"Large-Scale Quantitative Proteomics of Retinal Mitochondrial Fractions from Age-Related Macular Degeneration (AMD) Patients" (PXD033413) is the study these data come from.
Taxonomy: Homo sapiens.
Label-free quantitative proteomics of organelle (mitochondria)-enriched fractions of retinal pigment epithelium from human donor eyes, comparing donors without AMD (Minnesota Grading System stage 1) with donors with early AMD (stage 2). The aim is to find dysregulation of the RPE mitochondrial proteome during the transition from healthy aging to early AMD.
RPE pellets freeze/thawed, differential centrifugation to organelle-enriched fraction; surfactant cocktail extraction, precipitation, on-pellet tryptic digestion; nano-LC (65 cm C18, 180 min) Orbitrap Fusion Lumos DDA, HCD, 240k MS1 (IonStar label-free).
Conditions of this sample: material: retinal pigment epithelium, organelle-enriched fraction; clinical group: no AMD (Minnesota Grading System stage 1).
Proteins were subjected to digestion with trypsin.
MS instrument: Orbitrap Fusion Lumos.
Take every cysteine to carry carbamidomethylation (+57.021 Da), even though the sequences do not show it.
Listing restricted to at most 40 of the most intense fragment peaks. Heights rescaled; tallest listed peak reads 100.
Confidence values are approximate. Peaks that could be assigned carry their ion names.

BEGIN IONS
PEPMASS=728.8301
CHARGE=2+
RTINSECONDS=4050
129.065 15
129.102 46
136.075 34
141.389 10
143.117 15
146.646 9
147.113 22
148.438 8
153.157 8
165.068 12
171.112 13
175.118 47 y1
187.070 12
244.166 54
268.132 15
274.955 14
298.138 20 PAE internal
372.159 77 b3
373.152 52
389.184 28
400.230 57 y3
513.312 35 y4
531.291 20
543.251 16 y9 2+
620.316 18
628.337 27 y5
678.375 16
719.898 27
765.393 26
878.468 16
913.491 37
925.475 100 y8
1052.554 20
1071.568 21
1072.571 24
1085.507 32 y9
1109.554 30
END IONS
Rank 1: [Gln->pyro-Glu]-QLM[Oxidation]CPAEDLPQR (firm, 99%)
Modifications: cyclisation to pyroglutamate on the N-terminus and oxidation on M3 | Chemical formula: C60H97N17O21S2 | Calculated monoisotopic mass: 1455.6486 Da | Precursor mass error: -2.1 ppm | Explained intensity: 40% | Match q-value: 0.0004 | Taxon: Homo sapiens | Neutral mass: 1455.646 Da | Stretches of unproven order: Q1-M3, P5-E7, P10-Q11